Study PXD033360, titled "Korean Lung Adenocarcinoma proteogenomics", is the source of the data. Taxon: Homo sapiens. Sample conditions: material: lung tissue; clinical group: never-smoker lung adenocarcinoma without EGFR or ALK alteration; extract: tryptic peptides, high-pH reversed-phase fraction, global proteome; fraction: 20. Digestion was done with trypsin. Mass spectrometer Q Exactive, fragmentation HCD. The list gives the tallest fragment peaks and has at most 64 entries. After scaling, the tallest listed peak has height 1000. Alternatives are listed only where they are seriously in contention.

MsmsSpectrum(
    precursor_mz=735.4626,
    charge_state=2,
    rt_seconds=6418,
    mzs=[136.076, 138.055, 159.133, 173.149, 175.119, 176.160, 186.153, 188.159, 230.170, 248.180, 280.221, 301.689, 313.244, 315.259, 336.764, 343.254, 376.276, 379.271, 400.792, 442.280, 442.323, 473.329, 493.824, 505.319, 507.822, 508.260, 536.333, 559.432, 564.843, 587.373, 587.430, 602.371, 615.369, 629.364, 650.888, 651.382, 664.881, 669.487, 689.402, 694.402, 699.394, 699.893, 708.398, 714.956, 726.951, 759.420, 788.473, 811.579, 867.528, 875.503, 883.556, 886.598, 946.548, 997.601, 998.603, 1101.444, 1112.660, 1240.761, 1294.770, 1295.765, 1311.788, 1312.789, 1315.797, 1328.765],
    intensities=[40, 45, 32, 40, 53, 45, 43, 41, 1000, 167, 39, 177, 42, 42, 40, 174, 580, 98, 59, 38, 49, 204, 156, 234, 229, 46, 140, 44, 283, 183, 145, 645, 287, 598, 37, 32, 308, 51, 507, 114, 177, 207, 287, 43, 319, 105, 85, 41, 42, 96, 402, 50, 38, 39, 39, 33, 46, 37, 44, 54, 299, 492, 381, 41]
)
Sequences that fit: {"[+229.1629]-IVLRGDNPK[+229.1629]": "98%"}
Formula: C60[13C]8H118N16[15N]2O17
Theoretical neutral mass: 1468.9131 Da
Backbone bonds with an ion: 6 of 8
Protein match: Signal peptidase complex subunit 3 (SPCS3, P61009)
Position in protein: 109-117
Annotation: [(230.170, "intact tag"), (376.276, "y1"), (883.556, "b6"), (726.951, "precursor-NH3^2+"), (473.329, "y2"), (587.373, "y3"), (343.254, "b1"), (759.420, "y5"), (442.323, "b2"), (315.259, "a1"), (998.603, "b7 13C"), (997.601, "b7"), (442.280, "b6^2+")]